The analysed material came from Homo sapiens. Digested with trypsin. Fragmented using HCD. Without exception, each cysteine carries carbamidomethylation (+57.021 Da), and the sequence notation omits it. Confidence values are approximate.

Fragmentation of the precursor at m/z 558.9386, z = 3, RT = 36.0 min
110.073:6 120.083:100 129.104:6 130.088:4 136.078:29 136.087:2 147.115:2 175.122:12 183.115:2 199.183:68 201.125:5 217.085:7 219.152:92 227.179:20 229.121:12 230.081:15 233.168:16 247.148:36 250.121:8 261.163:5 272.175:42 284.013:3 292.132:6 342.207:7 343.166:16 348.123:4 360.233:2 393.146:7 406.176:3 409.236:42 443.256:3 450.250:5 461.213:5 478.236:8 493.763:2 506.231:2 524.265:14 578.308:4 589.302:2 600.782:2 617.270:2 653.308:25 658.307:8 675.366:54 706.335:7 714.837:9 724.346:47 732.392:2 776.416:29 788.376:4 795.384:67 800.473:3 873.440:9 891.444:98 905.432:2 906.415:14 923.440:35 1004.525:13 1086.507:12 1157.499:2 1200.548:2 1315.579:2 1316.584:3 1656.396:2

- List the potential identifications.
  {"VFLN(+0.98)NYQAAEDHPR": 0.98}

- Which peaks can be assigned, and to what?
  y1 = 175.122, y2 = 272.175, y3 = 409.236, y4 = 524.265, y5 = 653.308, y6 = 724.346, y7 = 795.384, y8 = 923.440, y9 = 1086.507, y10 = 1200.548, y10²⁺ = 600.782, y11 = 1315.579, y12²⁺ = 714.837, y13²⁺ = 788.376, b2 = 247.148, b3 = 360.233, b5 = 589.302, y6-H2O = 706.335, y8-H2O = 905.432, y8-NH3 = 906.415, a2 = 219.152, LN(+0.98)-CO internal = 201.125, LN(+0.98) internal = 229.121, N(+0.98)N internal = 230.081, FL-CO internal = 233.168, FL internal = 261.163, YQ internal = 292.132, LN(+0.98)N internal = 343.166, N(+0.98)NY internal = 393.146, NYQ internal = 406.176, LN(+0.98)NY internal = 506.231, Imm-H = 110.073, Imm-F = 120.083, Imm-Y = 136.078, y11 13C = 1316.584

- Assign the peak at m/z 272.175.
  It is y2 at m/z 272.175: the last 2 residues (PR), charge 1+.

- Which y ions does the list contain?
  y1, y2, y3, y4, y5, y6, y7, y8, y9, y10, y11, y12 and y13.

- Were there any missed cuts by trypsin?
  No.

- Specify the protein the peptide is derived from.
  Bcl-2-like protein 11 (BCL2L11, O43521), residues 167 to 180.